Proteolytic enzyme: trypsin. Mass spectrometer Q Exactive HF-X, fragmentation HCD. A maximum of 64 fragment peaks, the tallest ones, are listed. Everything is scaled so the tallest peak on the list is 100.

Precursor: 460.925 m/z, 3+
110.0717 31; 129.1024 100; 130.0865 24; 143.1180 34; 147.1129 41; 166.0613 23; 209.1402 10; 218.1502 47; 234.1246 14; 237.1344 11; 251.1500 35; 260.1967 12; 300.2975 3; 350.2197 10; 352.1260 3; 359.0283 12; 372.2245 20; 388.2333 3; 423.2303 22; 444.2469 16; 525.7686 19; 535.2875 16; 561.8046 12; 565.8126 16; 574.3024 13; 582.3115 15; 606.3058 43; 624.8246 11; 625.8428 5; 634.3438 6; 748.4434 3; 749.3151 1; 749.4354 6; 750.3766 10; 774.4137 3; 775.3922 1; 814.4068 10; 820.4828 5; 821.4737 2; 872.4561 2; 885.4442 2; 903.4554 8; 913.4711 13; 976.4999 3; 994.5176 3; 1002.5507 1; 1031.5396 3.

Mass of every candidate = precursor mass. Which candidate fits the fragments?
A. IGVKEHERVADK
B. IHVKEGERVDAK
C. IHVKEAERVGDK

The answer is B.

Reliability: near certain, 99%
Assignments: 110.0717 = imm(H), 129.1024 = y1-H2O+, 130.0865 = y1-NH3+, 147.1129 = y1+, 218.1502 = y2+, 251.1500 = b2+, 350.2197 = b3+, 423.2303 = y11+++, 565.8126 = y10++, 582.3115 = b10++, 634.3438 = y11++, 774.4137 = y7+, 885.4442 = y8-H2O+, 903.4554 = y8+, 1031.5396 = y9+